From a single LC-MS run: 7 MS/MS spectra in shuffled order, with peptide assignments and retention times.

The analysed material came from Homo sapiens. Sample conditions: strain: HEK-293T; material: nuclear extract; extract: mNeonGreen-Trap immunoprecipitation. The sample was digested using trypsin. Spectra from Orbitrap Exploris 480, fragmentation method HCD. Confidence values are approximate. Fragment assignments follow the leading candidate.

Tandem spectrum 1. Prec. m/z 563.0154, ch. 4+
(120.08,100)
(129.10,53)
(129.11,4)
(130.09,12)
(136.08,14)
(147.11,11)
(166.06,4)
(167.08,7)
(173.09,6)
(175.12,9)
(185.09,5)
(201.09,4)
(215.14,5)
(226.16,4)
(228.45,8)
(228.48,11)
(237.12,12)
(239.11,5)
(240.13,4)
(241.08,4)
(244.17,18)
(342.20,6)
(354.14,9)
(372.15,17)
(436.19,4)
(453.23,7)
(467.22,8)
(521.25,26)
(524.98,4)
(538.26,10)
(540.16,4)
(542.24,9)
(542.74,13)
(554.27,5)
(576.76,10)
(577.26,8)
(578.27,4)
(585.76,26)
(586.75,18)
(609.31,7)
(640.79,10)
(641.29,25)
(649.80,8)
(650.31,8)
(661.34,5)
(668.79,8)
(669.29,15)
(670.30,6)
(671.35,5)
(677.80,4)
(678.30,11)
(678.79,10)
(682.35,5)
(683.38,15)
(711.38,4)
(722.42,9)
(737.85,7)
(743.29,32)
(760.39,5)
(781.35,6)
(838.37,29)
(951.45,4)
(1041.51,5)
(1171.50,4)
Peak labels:
129.10: y1-H2O+
129.11: imm. R
130.09: y1-NH3+
147.11: y1+
226.16: y2-H2O+
244.17: y2+
342.20: y6++
354.14: b3+
372.15: internal QEGG
467.22: b4+
521.25: y10++
538.26: b5+
576.76: y11-H2O++
577.26: y11-NH3++
585.76: y11++
609.31: b6+
640.79: y12-H2O++
641.29: y12-NH3++
649.80: y12++
669.29: b20+++
683.38: y6+
781.35: b8+
838.37: b9+
951.45: b10+
1041.51: y10+
Proposed sequence: SEHLAAGDGLQEGGEDGPREPK
Probability: 99%
Runners-up: none found
RT (min): 32.4

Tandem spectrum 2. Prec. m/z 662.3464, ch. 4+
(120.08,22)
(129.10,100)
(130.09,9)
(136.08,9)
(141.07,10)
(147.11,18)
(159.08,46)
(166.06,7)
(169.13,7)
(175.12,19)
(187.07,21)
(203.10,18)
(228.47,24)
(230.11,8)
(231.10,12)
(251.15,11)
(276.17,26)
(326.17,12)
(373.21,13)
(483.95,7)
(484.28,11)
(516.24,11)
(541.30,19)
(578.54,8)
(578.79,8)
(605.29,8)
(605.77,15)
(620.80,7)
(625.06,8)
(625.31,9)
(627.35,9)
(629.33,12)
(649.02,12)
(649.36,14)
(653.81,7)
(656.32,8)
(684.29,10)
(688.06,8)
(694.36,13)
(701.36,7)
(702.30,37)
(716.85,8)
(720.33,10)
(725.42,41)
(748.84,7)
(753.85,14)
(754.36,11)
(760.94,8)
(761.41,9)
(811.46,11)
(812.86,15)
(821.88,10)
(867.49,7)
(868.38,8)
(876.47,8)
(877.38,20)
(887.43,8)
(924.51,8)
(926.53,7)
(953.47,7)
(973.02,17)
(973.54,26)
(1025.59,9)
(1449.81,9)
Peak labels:
129.10: y1-H2O+
130.09: y1-NH3+
147.11: y1+
159.08: a2+
187.07: b2+
230.11: internal AGT
326.17: internal PVE
373.21: y3+
483.95: y13+++
484.28: y13+++ isotope
541.30: y5+
627.35: y11++
649.02: y18+++
684.29: b7-H2O+
702.30: b7+
725.42: y13++
760.94: y14++
811.46: y15++
867.49: y16-NH3++
924.51: y17++
926.53: y8+
973.02: y18++
1025.59: y9+
1449.81: y13+
Proposed sequence: DAGTDKNPPETAPVEVVEKKPAPEK
Probability: 99%
Runners-up: none found
RT (min): 34.6

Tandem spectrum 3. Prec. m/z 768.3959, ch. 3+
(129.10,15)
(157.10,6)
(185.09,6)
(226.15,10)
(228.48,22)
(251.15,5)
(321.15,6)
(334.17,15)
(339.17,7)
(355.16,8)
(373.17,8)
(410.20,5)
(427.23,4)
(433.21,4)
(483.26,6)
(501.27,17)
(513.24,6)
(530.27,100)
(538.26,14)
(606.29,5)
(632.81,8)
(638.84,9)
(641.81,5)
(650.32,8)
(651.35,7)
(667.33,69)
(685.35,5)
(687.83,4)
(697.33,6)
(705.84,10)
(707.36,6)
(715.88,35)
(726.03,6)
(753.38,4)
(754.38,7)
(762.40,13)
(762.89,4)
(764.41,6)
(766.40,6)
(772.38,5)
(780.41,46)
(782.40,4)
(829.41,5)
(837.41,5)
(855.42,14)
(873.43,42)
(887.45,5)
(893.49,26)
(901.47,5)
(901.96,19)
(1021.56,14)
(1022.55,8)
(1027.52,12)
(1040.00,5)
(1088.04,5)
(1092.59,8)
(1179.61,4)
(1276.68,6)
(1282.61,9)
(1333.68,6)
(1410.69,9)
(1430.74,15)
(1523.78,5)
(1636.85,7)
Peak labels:
157.10: b3++
185.09: internal PS
226.15: b2+
251.15: internal IH
334.17: y6++
339.17: internal PGPS
373.17: internal PSST
410.20: internal PGPSA
433.21: y4+
483.26: b5-H2O+
501.27: b5+
513.24: y5-NH3+
530.27: y5+
538.26: internal PGPSAQ
606.29: b13++
632.81: b14-H2O++
638.84: y12++
641.81: b14++
667.33: y6+
685.35: b7+
697.33: b15-NH3++
705.84: b15++
707.36: y14-NH3++
715.88: y14++
753.38: b16-H2O++
754.38: b8-H2O+
762.40: b16++
766.40: y15++
772.38: b8+
780.41: y7+
855.42: b9-H2O+
873.43: b9+
887.45: b18++
893.49: y8+
901.96: y18++
1021.56: y9+
1027.52: b11+
1088.04: y22++
1092.59: y10+
1179.61: y11+
1276.68: y12+
1282.61: b14+
1333.68: y13+
1410.69: b15+
1430.74: y14+
1523.78: b16+
1636.85: b17+
Proposed sequence: KPSSTPSSTPGPSAQIIHPSNGR
Probability: 99%
Runners-up: none found
RT (min): 31.2

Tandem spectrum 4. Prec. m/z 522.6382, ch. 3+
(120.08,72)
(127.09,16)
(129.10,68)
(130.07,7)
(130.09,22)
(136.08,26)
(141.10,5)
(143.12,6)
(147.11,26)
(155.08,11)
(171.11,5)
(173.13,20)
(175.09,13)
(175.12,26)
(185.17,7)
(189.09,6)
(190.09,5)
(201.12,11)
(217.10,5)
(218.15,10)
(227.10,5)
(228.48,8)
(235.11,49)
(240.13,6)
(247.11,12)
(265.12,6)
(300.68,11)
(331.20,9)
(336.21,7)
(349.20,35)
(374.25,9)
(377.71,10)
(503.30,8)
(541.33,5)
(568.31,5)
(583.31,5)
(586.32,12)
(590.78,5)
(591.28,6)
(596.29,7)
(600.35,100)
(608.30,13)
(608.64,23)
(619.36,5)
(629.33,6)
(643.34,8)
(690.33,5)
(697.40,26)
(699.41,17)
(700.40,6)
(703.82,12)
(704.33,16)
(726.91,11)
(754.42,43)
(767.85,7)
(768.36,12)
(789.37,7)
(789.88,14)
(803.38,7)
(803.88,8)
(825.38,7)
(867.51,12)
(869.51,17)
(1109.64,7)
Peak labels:
127.09: internal GP-CO
143.12: internal LG-CO
155.08: internal GP
171.11: internal LG
173.13: a2+
175.12: y1+
201.12: b2+
227.10: internal PE
300.68: y5++
349.20: y6++
374.25: y3+
377.71: y7++
503.30: y4+
568.31: b5-H2O+
583.31: y5-NH3+
586.32: b5+
600.35: y5+
619.36: y11++
697.40: y6+
699.41: b6+
726.91: y13++
754.42: y7+
867.51: y8+
869.51: b8+
1109.64: y10+
Proposed sequence: LSQKELLGPPEAKR
Probability: 99%
Runners-up: none found
RT (min): 32.9

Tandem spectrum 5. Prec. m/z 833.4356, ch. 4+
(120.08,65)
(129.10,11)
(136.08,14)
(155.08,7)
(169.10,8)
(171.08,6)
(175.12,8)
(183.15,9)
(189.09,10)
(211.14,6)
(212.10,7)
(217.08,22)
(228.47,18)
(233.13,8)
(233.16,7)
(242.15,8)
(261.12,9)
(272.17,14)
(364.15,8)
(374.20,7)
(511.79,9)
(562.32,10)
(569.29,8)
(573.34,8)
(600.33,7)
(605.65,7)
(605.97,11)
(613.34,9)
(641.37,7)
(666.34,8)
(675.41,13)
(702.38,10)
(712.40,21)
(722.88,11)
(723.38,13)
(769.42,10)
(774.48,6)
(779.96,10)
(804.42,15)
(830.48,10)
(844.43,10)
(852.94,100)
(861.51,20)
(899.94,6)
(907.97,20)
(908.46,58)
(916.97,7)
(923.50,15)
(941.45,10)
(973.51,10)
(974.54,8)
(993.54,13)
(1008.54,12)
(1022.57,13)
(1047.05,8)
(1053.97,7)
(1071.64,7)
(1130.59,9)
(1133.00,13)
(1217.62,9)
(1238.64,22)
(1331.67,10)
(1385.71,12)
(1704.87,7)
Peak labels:
120.08: imm. F
136.08: imm. Y
155.08: internal GP
169.10: b2+
175.12: y1+
183.15: internal PL-CO
189.09: internal SE-CO
211.14: internal PL
212.10: internal GPG
217.08: internal SE
233.13: internal PY-CO
242.15: internal IQ
261.12: internal PY
272.17: y2+
364.15: internal SEF
573.34: y5+
613.34: b6+
666.34: y11++
702.38: y6+
712.40: b7+
722.88: y12++
723.38: y12++ isotope
769.42: b8+
804.42: y13++
830.48: y7+
844.43: y14-NH3++
852.94: y14++
907.97: y15-H2O++
908.46: y15-NH3++
916.97: y15++
923.50: b10+
973.51: y16++
993.54: y8+
1022.57: b11+
1047.05: y17++
1130.59: y9+
1217.62: y10+
1238.64: b13+
1331.67: y11+
1385.71: b14+
1704.87: y14+
Proposed sequence: APAPLYVGPGVSEFIQPYLNSHYKETTVPR
Probability: 99%
Runners-up: none found
RT (min): 78.8

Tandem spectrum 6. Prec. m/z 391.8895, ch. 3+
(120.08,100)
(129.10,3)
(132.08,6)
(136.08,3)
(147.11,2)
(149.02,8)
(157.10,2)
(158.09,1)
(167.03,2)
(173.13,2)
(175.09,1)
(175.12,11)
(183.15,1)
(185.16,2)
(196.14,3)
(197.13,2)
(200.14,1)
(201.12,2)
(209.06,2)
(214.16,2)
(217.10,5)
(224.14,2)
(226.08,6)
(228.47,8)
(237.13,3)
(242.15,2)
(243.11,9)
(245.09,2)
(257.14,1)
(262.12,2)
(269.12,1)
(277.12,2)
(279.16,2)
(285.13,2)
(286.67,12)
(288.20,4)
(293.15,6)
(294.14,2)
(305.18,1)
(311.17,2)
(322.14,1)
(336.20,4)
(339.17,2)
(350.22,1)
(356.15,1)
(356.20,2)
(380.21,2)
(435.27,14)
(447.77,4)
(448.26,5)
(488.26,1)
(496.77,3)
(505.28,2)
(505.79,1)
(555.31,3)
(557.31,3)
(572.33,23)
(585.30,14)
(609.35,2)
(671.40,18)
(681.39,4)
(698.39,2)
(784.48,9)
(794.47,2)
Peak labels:
120.08: imm. F
158.09: y1-NH3+
175.12: y1+
214.16: internal QL-CO
237.13: internal VH
242.15: internal QL
243.11: internal NQ
245.09: b2-NH3+
257.14: internal HF-CO
262.12: b2+
285.13: internal HF
286.67: y4++
288.20: y2+
336.20: y5++
350.22: internal LVH
435.27: y3+
448.26: y7-NH3++
505.28: y8-NH3++
555.31: y4-NH3+
572.33: y4+
585.30: b5-NH3+
671.40: y5+
784.48: y6+
Proposed sequence: FNQLVHFLR
Probability: 99%
Runners-up: none found
RT (min): 55.4

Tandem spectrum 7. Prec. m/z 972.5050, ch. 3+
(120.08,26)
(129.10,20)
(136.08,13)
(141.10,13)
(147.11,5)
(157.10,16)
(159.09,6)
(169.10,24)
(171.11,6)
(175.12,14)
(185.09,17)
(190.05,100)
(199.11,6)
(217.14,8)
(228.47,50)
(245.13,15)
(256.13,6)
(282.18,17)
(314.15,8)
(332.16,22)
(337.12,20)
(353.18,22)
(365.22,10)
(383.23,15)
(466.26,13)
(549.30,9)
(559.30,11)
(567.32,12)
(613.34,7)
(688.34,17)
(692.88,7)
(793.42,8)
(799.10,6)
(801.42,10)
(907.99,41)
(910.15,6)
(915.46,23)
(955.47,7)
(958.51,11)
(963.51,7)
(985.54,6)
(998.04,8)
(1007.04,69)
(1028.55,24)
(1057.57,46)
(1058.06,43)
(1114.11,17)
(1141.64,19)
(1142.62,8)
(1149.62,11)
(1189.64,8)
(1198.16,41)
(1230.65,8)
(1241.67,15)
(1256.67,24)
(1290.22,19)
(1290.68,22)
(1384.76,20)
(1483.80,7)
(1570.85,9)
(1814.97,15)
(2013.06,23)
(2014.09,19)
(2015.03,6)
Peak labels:
120.08: imm. F
141.10: internal PA-CO
157.10: internal PS-CO
169.10: internal PA
171.11: internal TP-CO
175.12: y1+
185.09: internal PS
190.05: b1+
199.11: internal TP
217.14: internal FP-CO
245.13: internal FP
256.13: internal SPA
282.18: internal PAL
314.15: internal FPS-H2O
332.16: internal FPS
337.12: b2+
353.18: internal PSPA
383.23: internal PALT
466.26: internal PSPAL
559.30: y4+
567.32: internal PSPALT
688.34: y5+
692.88: y11++
801.42: y6+
907.99: y15++
915.46: y7+
958.51: y16++
998.04: y17-H2O++
1007.04: y17++
1028.55: y8+
1057.57: y18++
1058.06: b19++
1114.11: y19++
1141.64: y9+
1149.62: y20++
1189.64: y21-NH3++
1198.16: y21++
1241.67: y22++
1256.67: y10+
1290.22: y23++
1384.76: y11+
1483.80: y12+
1570.85: y13+
1814.97: y15+
2013.06: y17+
Proposed sequence: (+42.01)-M(+15.99)FPSPALTPTPFSVKDILNLEQQQR
Probability: 99%
Runners-up: none found
RT (min): 101.4